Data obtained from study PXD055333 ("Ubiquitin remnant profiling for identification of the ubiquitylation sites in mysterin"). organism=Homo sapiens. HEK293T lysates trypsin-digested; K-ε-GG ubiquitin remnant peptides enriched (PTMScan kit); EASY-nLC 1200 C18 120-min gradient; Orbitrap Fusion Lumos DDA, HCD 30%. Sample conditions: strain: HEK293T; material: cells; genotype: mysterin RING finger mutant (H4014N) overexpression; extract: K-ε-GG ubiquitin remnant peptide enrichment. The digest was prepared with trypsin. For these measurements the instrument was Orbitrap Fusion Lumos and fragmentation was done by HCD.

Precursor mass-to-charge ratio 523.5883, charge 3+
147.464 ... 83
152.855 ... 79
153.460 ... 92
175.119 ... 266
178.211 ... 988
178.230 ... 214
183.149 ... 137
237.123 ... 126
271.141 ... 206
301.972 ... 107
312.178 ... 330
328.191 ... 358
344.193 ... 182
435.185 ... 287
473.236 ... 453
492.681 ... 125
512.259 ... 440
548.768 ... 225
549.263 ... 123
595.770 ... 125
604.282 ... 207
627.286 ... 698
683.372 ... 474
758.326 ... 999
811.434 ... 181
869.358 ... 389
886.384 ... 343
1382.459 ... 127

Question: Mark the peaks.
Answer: y1 175.119, b3²⁺ 237.123, y2 312.178, b2 344.193, y7-NH3²⁺ 435.185, b3 473.236, y4 512.259, y9²⁺ 548.768, y10-H2O²⁺ 604.282, y5 627.286, b5 683.372, y6 758.326, b6 811.434, y7-NH3 869.358, y7 886.384

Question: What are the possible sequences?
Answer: TK(+114.04)EPIQMDAEHR
Confidence in the match: 99%
Alternatives: -

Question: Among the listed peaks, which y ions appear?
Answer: y1, y2, y4, y5, y6, y7 and y9.

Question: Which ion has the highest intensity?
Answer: m/z 758.326 = y6; the last 6 residues (MDAEHR), charge 1+.